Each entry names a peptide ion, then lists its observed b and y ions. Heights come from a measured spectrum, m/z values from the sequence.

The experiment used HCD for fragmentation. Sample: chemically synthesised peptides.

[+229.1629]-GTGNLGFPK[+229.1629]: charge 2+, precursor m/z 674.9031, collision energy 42
287.192 12 b1
376.276 29 y1
388.239 9 b2
445.261 9 b3
473.328 100 y2
559.304 46 b4
620.397 9 y3
672.388 18 b5
677.418 17 y4
729.409 45 b6
790.502 4 y5
876.478 21 b7
904.545 2 y6
961.567 2 y7
1062.615 2 y8

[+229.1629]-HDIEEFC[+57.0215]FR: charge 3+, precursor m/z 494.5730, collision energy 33
175.119 10 y1
184.118 11 b1(2+)
241.632 49 b2(2+)
298.174 18 b3(2+)
315.147 5 y4(2+)
322.187 15 y2
362.695 21 b4(2+)
367.229 23 b1
427.216 10 b5(2+)
482.256 100 b2
595.340 18 b3
629.286 36 y4
724.383 10 b4
758.329 33 y5
853.425 5 b5
887.372 27 y6
1000.456 2 y7

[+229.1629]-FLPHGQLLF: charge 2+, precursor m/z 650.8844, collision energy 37
166.086 1 y1
279.170 2 y2
362.721 35 b4(2+)
377.239 14 b1
391.232 50 b5(2+)
455.261 100 b6(2+)
490.323 60 b2
511.803 14 b7(2+)
587.375 14 b3
724.434 13 b4
781.456 11 b5
909.514 4 b6